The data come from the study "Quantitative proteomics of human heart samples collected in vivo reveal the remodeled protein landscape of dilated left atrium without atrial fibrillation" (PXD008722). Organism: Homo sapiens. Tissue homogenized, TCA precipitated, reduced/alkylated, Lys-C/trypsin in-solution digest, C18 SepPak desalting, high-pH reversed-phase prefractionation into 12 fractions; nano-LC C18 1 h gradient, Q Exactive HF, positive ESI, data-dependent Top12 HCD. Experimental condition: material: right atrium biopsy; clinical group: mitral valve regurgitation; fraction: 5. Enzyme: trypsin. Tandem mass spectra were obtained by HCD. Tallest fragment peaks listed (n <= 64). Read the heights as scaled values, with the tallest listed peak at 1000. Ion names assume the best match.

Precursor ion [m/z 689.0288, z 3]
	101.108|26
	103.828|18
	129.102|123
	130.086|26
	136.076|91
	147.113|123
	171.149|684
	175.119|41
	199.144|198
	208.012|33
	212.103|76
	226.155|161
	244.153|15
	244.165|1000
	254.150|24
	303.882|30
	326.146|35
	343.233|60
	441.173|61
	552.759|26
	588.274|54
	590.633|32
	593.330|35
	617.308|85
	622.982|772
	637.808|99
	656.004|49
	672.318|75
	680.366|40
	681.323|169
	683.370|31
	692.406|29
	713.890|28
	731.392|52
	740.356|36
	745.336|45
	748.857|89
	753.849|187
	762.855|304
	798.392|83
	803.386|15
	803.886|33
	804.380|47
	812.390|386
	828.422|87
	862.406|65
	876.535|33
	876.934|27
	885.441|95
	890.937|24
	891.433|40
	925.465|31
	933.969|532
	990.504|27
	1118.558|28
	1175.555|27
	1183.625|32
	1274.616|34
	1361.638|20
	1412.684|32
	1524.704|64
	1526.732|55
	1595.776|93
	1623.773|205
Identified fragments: 147.113 = y1, 244.165 = y2, 343.233 = y3, 593.330 = y5, 692.406 = y6, 713.890 = y12^2, 828.422 = y14^2, 885.441 = y15^2, 590.633 = y15^3, 933.969 = y16^2, 622.982 = y16^3, 656.004 = y17^3, 199.144 = b2, 129.102 = y1-H2O, 130.086 = y1-NH3, 226.155 = y2-H2O, 876.934 = y15-NH3^2, 925.465 = y16-NH3^2, 171.149 = a2, 212.103 = internal PN, 326.146 = internal PNN, 441.173 = internal PNND, 101.108 = K immonium, 136.076 = Y immonium
Proposed peptide: VVPNNDKDRTYAVSYVPK, high
PTMs: none
Formula: C92H145N25O29
Error: +0.3 ppm
Explained intensity: 61%
Bond coverage: 10 of 17
Taxon: Homo sapiens
Observed mass: 2064.065 Da